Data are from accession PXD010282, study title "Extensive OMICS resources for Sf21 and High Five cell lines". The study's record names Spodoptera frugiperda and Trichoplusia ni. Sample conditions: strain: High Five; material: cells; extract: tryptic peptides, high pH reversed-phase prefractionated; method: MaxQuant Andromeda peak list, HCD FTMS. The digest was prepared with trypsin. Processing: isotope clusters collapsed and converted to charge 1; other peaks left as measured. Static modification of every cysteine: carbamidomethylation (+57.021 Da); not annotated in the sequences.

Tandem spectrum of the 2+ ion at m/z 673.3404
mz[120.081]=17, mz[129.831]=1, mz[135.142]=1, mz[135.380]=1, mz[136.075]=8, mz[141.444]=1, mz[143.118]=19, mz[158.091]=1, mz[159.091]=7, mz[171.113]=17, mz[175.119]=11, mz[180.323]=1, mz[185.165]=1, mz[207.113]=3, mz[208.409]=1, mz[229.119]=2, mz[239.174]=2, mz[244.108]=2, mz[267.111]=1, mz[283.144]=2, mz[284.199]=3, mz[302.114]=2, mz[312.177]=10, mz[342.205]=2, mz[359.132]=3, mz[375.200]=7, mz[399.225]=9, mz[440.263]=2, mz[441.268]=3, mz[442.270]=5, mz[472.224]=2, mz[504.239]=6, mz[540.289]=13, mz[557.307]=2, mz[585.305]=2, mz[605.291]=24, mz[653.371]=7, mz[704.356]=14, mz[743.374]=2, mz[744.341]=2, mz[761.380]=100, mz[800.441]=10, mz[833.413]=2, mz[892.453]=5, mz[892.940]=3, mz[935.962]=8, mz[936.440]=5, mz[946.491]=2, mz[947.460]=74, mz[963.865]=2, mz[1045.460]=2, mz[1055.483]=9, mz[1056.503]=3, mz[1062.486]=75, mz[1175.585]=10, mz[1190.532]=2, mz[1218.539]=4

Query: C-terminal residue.
Arginine [R].

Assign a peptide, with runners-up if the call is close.
GLLDWGVTEAER 99%

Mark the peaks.
m/z 143.118: a2
m/z 158.091: y1-NH3
m/z 159.091: imm(W)
m/z 171.113: b2
m/z 175.119: y1
m/z 229.119: internal-LD
m/z 244.108: internal-WG
m/z 284.199: b3
m/z 302.114: internal-DW
m/z 342.205: internal-LLD
m/z 375.200: y3
m/z 399.225: b4
m/z 504.239: y4
m/z 557.307: a5
m/z 585.305: b5
m/z 605.291: y5
m/z 704.356: y6
m/z 743.374: y7-H2O
m/z 761.380: y7
m/z 947.460: y8
m/z 1045.460: y9-NH3
m/z 1062.486: y9
m/z 1175.585: y10

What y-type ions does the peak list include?
y1, y3, y4, y5, y6, y7, y8, y9 and y10.